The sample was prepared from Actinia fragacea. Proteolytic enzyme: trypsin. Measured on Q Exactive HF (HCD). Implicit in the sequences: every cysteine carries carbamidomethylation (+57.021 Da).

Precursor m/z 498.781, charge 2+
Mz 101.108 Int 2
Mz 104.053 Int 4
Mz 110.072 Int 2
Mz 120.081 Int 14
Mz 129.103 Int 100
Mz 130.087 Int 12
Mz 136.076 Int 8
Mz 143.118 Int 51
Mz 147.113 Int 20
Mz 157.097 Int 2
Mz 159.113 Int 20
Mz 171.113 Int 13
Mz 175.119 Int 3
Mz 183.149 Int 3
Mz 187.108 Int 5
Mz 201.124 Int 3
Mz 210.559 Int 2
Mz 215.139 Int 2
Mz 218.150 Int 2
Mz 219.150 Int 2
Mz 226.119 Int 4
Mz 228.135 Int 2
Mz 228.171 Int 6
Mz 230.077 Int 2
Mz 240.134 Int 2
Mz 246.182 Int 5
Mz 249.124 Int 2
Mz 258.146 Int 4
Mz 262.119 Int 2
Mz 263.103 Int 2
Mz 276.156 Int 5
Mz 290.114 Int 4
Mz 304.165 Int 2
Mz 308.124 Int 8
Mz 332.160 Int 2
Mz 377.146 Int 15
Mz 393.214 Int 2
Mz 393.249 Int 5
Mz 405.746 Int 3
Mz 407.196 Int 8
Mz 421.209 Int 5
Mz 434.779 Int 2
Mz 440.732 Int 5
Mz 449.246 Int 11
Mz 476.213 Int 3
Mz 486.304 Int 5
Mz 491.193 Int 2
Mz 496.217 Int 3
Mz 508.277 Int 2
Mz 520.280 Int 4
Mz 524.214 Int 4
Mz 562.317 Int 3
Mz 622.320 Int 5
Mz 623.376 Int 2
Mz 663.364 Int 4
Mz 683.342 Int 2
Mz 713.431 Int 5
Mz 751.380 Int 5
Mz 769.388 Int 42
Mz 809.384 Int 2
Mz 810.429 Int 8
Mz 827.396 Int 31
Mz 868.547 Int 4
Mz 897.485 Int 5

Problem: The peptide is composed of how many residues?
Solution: 8 residues in total.

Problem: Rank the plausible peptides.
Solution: VKFNDFVK
Reliability: 99%

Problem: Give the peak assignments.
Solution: 101.11 immonium K, 120.08 immonium F, 129.10 y(1)-18, 130.09 y(1)-17, 147.11 y(1), 228.17 b(2), 246.18 y(2), 377.15 internal-FND, 393.25 y(3), 440.73 y(7)-17^2+, 449.25 y(7)^2+, 476.21 internal-NDFV, 508.28 y(4), 524.21 internal-FNDF, 622.32 y(5), 751.38 b(6), 769.39 y(6), 897.49 y(7)
Probably co-isolated: AVGSYLMEK (2+, m/z 499.26): 171.11 b(2), 228.14 b(3), 276.16 y(2), 407.20 y(3), 520.28 y(4), 683.34 y(5), 827.40 y(7)